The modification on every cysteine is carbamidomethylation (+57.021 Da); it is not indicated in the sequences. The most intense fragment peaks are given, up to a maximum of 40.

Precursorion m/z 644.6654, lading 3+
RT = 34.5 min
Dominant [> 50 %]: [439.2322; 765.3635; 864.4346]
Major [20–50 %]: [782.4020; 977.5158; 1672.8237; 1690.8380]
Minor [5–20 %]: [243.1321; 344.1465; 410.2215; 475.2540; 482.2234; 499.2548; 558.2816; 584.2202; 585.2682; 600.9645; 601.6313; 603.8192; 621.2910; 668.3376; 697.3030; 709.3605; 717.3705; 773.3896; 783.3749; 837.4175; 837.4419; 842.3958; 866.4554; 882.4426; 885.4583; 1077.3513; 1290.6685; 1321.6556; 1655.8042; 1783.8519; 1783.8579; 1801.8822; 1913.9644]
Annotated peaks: -
Top candidate: no peptide assigned
Neutral mass: 1930.974 Da

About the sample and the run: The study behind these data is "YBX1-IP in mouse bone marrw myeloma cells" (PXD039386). The biological source of the sample is Mus musculus. Sample conditions: material: bone marrow myeloma cells; treatment: immunoprecipitation with anti-YBX1 antibody; extract: YBX1 immunoprecipitate, in-gel trypsin digest. Peptides were generated by digestion with trypsin. Mass spectrometer: Q Exactive HF. Fragmentation method: CID.